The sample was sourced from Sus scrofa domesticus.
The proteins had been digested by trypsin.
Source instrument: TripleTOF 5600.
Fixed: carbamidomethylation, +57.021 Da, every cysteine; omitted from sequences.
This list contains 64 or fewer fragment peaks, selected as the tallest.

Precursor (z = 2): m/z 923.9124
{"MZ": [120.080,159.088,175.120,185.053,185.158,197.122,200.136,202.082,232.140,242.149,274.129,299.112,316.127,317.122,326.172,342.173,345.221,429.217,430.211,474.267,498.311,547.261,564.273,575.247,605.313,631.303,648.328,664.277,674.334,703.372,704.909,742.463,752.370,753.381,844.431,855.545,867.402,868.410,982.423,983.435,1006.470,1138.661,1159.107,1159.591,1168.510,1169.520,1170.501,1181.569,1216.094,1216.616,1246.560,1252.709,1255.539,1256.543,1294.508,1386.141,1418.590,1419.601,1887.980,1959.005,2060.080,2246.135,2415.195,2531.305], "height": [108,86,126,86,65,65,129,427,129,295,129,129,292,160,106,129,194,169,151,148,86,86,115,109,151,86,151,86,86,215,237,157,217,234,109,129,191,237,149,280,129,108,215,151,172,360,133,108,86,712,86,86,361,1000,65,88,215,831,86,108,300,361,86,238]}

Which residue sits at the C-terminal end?
Arginine, written R.

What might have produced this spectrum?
{"SNNLYSWDDFMELGR": "fairly high"}

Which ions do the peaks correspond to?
[(202.082, "b2"), (1255.539, "y10"), (316.127, "b3"), (752.370, "y6"), (1418.590, "y11"), (345.221, "y3"), (867.402, "y7"), (1168.510, "y9"), (429.217, "b4"), (605.313, "y5"), (982.423, "y8"), (474.267, "y4"), (232.140, "y2"), (175.120, "y1"), (575.247, "b5-NH3"), (120.080, "immonium F"), (185.053, "b2-NH3")]